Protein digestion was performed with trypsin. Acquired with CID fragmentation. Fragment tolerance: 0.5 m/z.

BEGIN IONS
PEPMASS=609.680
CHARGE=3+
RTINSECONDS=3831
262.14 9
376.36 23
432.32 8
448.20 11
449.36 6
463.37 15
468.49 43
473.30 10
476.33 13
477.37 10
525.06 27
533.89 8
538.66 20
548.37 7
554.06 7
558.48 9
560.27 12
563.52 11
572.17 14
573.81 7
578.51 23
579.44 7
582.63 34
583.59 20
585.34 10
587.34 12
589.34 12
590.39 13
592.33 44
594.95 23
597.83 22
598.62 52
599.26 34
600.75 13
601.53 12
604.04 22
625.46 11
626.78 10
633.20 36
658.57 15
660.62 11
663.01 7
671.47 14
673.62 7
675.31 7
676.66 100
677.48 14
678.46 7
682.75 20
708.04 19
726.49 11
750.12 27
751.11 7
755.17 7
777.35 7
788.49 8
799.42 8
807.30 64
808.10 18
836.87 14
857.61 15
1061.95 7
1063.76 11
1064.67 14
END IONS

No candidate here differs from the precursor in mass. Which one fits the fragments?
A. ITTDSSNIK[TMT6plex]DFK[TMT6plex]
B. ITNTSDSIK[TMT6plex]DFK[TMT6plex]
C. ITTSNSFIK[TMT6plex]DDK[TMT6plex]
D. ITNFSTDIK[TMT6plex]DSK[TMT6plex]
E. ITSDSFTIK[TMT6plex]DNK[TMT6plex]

ITNFSTDIK[TMT6plex]DSK[TMT6plex] (D). Compare the matched b and y ions: 6 for A, 8 for B, 7 for C, 16 for D and 6 for E.

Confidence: near certain
Explained peaks: 676.66 = y8++ | 807.30 = y10++ | 468.49 = y4++ | 633.20 = y7++ | 582.63 = y6++ | 750.12 = y9++ | 525.06 = y5++ | 578.51 = y3 | 376.36 = y1 | 604.04 = precursor-H2O+++ | 538.66 = y10+++ | 463.37 = y2 | 857.61 = y11++ | 572.17 = y11+++ | 476.33 = b4 | 563.52 = b5 | 726.49 = b11++ | 625.46 = b9++ | 579.44 = y3 isotope